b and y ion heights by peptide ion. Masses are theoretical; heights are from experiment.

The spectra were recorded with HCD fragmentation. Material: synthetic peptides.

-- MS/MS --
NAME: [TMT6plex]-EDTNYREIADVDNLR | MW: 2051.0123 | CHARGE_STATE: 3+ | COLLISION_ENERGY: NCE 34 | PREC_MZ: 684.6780
Peak m/z;I;Ion
175.119;75;y1
288.203;11;y2
359.213;17;b1
402.246;100;y3
474.240;63;b2
504.751;14;b6²⁺
517.273;11;y4
569.272;12;b7²⁺
575.287;22;b3
600.820;2;y10²⁺
616.341;67;y5
625.814;9;b8²⁺
661.333;14;b9²⁺
682.352;4;y11²⁺
689.330;52;b4
718.846;88;b10²⁺
731.368;24;y6
768.381;11;b11²⁺
789.897;26;y13²⁺
802.405;42;y7
825.894;55;b12²⁺
847.411;7;y14²⁺
852.394;18;b5
882.916;20;b13²⁺
915.489;22;y8
939.458;9;b14²⁺
1044.532;20;y9

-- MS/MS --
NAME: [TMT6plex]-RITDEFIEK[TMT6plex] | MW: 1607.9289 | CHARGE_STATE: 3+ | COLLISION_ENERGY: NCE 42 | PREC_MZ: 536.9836
Peak m/z;I;Ion
193.639;9;b1²⁺
300.705;4;b3²⁺
358.219;100;b4²⁺
376.276;49;y1
386.271;6;b1
422.740;50;b5²⁺
496.274;22;b6²⁺
505.318;91;y2
552.816;6;b7²⁺
600.403;3;b3
617.337;5;b8²⁺
618.402;34;y3
715.430;27;b4
765.471;11;y4
844.473;19;b5
894.513;9;y5
991.541;13;b6
1009.540;1;y6
1104.625;2;b7
1233.668;3;b8

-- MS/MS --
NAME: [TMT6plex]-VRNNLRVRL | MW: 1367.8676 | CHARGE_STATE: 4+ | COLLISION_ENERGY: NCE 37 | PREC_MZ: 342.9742
Peak m/z;I;Ion
132.102;8;y1
243.174;40;b2²⁺
272.190;20;y4²⁺
288.203;29;y2
300.195;42;b3²⁺
328.208;33;b6³⁺
328.732;9;y5²⁺
329.239;40;b1
347.553;8;y8³⁺
357.216;100;b4²⁺
385.753;12;y6²⁺
387.271;54;y3
413.265;43;b8³⁺
413.758;21;b5²⁺
442.775;19;y7²⁺
485.340;6;b2
491.809;4;b6²⁺
520.825;2;y8²⁺
541.343;13;b7²⁺
599.383;5;b3
713.426;3;b4

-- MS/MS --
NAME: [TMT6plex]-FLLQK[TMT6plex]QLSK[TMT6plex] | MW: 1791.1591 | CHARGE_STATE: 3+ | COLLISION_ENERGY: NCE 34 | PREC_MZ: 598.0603
Peak m/z;I;Ion
376.276;30;y1
377.239;76;b1
463.308;72;y2
490.323;54;b2
531.358;57;y5²⁺
544.865;78;b5²⁺
576.392;52;y3
595.387;82;y6²⁺
603.407;40;b3
608.895;100;b6²⁺
651.929;81;y7²⁺
665.437;55;b7²⁺
704.450;27;y4
708.471;80;y8²⁺
731.465;17;b4
1061.708;6;y5

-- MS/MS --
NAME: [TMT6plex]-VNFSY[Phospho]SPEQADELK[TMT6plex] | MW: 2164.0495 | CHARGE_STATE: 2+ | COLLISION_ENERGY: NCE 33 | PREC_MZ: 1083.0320
Peak m/z;I;Ion
329.239;73;b1
376.276;100;y1
443.282;54;b2
489.360;47;y2
590.350;40;b3
618.402;95;y3
677.382;33;b4
733.429;30;y4
804.466;27;y5
920.412;20;b5
932.525;29;y6
1007.444;39;b6
1061.568;5;y7
1158.620;54;y8
1233.539;18;b8
1245.652;28;y9
1361.598;10;b9
1432.635;7;b10
1488.682;8;y10
1547.662;30;b11
1575.714;14;y11
1676.704;8;b12
1722.782;8;y12
1789.788;7;b13
1836.825;13;y13

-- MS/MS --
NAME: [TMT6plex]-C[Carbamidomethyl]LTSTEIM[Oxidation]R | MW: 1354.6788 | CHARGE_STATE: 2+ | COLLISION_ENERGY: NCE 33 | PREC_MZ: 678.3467
Peak m/z;I;Ion
175.119;100;y1
390.201;100;b1
503.285;33;b2
604.333;33;b3
921.455;100;b6
1034.539;33;b7

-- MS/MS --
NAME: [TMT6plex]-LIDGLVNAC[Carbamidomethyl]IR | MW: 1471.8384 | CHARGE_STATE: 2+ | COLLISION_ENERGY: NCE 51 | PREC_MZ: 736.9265
Peak m/z;I;Ion
175.119;86;y1
288.203;18;y2
343.254;89;b1
448.234;5;y3
456.338;26;b2
519.271;11;y4
571.365;72;b3
628.387;100;b4
633.314;5;y5
732.382;2;y6
741.471;51;b5
840.539;7;b6
902.488;22;y8
954.582;6;b7

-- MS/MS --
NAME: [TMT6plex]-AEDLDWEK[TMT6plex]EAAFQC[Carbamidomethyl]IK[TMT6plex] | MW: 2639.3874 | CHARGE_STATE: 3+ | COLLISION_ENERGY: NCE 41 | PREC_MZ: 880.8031
Peak m/z;I;Ion
301.207;29;b1
376.276;74;y1
430.250;25;b2
489.360;21;y2
545.277;100;b3
649.390;30;y3
658.361;18;b4
723.387;10;b8²⁺
773.388;97;b5
777.449;26;y4
787.909;15;b9²⁺
823.427;11;b10²⁺
841.471;4;y10²⁺
858.946;8;b11²⁺
924.517;18;y5
932.480;8;b12²⁺
959.467;12;b6
995.555;14;y6
1066.592;15;y7
1088.510;16;b7
1195.634;6;y8
1574.810;5;b9

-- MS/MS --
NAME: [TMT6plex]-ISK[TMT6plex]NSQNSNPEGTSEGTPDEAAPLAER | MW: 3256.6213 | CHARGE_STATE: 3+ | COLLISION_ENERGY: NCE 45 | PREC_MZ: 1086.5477
Peak m/z;I;Ion
175.119;69;y1
304.162;9;y2
343.254;31;b1
375.199;13;y3
394.276;5;b3²⁺
430.286;16;b2
451.297;10;b4²⁺
488.283;5;y4
494.813;15;b5²⁺
558.843;26;b6²⁺
585.336;64;y5
615.864;48;b7²⁺
656.373;26;y6
659.380;20;b8²⁺
716.401;48;b9²⁺
727.410;51;y7
764.928;3;b10²⁺
787.544;10;b3
829.449;4;b11²⁺
856.452;100;y8
857.960;2;b12²⁺
901.587;20;b4
971.479;13;y9
988.619;11;b5
1068.532;58;y10
1116.678;11;b6
1169.580;5;y11
1226.601;25;y12
1230.721;16;b7
1317.753;4;b8
1355.644;7;y13
1431.796;10;b9
1442.676;7;y14
1543.724;2;y15
1600.745;7;y16
1729.787;1;y17
1826.840;3;y18

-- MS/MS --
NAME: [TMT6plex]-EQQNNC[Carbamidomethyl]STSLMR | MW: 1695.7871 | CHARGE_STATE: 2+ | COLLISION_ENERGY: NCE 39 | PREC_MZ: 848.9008
Peak m/z;I;Ion
175.119;100;y1
306.159;17;y2
359.213;83;b1
419.243;13;y3
487.271;47;b2
615.330;47;b3
729.373;30;b4
843.416;37;b5
854.386;23;y7
968.429;23;y8
1003.446;13;b6
1082.472;23;y9
1090.479;10;b7
1338.589;20;y11

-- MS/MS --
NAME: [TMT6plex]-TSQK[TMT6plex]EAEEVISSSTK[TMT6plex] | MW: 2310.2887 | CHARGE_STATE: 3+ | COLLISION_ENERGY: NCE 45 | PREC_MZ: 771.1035
Peak m/z;I;Ion
331.218;23;b1
376.276;47;y1
418.250;16;b2
452.287;10;b4²⁺
477.323;26;y2
516.808;41;b5²⁺
546.308;19;b3
552.327;25;b6²⁺
564.355;27;y3
616.848;70;b7²⁺
651.387;28;y4
681.369;100;b8²⁺
730.904;18;b9²⁺
738.419;54;y5
787.445;6;b10²⁺
830.962;1;b11²⁺
851.504;24;y6
874.478;10;b12²⁺
903.566;5;b4
947.530;6;y13²⁺
950.572;9;y7
1032.609;11;b5
1079.615;7;y8
1103.646;5;b6
1208.657;5;y9
1232.689;10;b7
1279.694;4;y10
1361.731;11;b8
1408.737;1;y11
1460.800;3;b9
1573.884;1;b10

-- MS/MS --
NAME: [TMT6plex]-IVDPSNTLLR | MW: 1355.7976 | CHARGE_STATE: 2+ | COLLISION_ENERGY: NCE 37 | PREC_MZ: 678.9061
Peak m/z;I;Ion
175.119;13;y1
288.203;1;y2
343.254;11;b1
442.323;6;b2
502.335;1;y4
557.350;49;b3
741.434;4;b5
800.462;100;y7
855.477;4;b6
915.489;4;y8
956.525;7;b7
1014.558;9;y9
1069.609;4;b8
1182.693;4;b9

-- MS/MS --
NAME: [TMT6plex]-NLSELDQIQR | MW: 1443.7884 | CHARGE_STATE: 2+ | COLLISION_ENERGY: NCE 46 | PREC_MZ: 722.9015
Peak m/z;I;Ion
175.119;84;y1
303.178;18;y2
344.213;92;b1
416.262;10;y3
457.297;38;b2
544.320;100;y4
673.372;77;b4
772.431;9;y6
786.456;11;b5
901.474;43;y7
988.506;6;y8
1029.541;7;b7